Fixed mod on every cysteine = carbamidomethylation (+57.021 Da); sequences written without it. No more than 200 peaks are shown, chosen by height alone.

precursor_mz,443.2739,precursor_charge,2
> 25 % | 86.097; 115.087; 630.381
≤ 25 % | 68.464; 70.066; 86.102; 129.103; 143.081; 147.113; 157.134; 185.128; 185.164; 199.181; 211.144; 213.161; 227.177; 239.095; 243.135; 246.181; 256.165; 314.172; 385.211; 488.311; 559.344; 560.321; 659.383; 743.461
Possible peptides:
#1 AALAAIEVK, highly likely, 95%
#2 AALAALEVK, less likely, 5%
PTMs: none; Chemical formula: C40H72N10O12; Calculated monoisotopic mass: 884.5331 Da; Mass error: +0.1 ppm; Cleavages seen: 6 of 8; Neutral mass: 884.533 Da; Order not fixed by the main ion series: I6-E7
Matched peaks under the best match: 86.097 (immonium L/I); 115.087 (a2); 129.103 (y1-H2O); 143.081 (b2); 147.113 (y1); 157.134 (internal AL-CO); 185.128 (internal AL); 243.135 (internal IE); 246.181 (y2); 256.165 (b3); 314.172 (internal AIE); 385.211 (internal AAIE); 488.311 (y4); 559.344 (y5); 630.381 (y6); 743.461 (y7)

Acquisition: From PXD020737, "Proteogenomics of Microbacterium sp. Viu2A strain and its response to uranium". The sample analysed here came from Microbacterium sp. Sample details: strain: Viu2A. Protease: trypsin. Acquisition was done on Q Exactive HF.